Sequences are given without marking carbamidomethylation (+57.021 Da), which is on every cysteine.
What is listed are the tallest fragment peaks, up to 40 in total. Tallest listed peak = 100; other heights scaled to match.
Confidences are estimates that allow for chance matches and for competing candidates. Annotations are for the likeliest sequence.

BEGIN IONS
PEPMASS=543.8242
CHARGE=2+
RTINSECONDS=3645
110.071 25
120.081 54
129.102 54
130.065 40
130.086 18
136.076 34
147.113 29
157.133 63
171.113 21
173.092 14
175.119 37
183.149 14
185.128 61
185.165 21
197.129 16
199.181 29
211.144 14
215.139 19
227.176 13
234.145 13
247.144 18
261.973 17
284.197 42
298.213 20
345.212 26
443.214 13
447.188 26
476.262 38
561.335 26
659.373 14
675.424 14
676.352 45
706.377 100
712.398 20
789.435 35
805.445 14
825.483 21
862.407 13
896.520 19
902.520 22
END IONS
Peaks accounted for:
- y(1)-18, 129.102
- y(1)-17, 130.086
- y(1), 147.113
- a(2), 157.133
- b(2), 185.128
- y(2), 234.145
- b(3), 298.213
- internal-LAEE, 443.214
- y(6), 676.352
- y(7), 789.435
- y(8), 902.520
Call: ALLLAEEISK (prob. 0.99)
Modifications: none
Calculated mass: 1085.6332 Da
Mass error: +0.6 ppm
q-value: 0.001
Source protein: Phenylacetate-coenzyme A ligase (GQ588_07945, A0A857DKT2)
Location: 170-179
Precursor neutral mass: 1085.634 Da
Termini: one end was not made by the enzyme
Stretches of unproven order: A1-L2, A5-I8

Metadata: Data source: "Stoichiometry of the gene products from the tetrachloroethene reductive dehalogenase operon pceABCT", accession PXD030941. Organism: Dehalobacter restrictus. Protein cleavage by trypsin. Fragmentation was carried out by HCD, with Orbitrap Exploris 480 as the instrument.